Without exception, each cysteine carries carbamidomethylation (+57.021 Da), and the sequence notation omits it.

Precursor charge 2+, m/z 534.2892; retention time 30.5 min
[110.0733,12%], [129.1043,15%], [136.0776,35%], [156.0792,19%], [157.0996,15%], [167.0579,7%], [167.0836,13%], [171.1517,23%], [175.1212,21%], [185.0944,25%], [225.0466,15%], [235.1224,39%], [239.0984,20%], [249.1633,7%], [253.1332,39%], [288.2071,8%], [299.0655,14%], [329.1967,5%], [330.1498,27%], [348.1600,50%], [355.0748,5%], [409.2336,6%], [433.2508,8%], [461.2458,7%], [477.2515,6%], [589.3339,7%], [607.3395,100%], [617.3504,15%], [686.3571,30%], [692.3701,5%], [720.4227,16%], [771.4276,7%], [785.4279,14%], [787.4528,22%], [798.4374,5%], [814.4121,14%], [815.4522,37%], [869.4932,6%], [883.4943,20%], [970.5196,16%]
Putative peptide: PSYLPTPHR
Certainty: near certain
Also possible: none
PTMs: none
Chemical formula: C49H74N14O13
Mass error: +7.4 ppm
From protein: Potassium voltage-gated channel subfamily A member 6 (KCNA6, P17658)
Location: 510-518
Residues whose order the peaks leave open: P5-T6, P7-H8
Marked peaks: 607.3395 = y5+ | 348.1600 = b3+ | 235.1224 = int PH | 136.0776 = immonium Y | 330.1498 = b3-H2O+ | 185.0944 = b2+ | 175.1212 = y1+ | 883.4943 = y7+ | 720.4227 = y6+ | 970.5196 = y8+ | 157.0996 = a2+ | 167.0836 = b2-H2O+ | 110.0733 = immonium H | 433.2508 = a4+ | 589.3339 = y5-H2O+ | 461.2458 = b4+ | 409.2336 = y3+ | 477.2515 = y8-NH3++

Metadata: Species: Homo sapiens. The peptides come from proteins digested with trypsin. Fragmentation = HCD.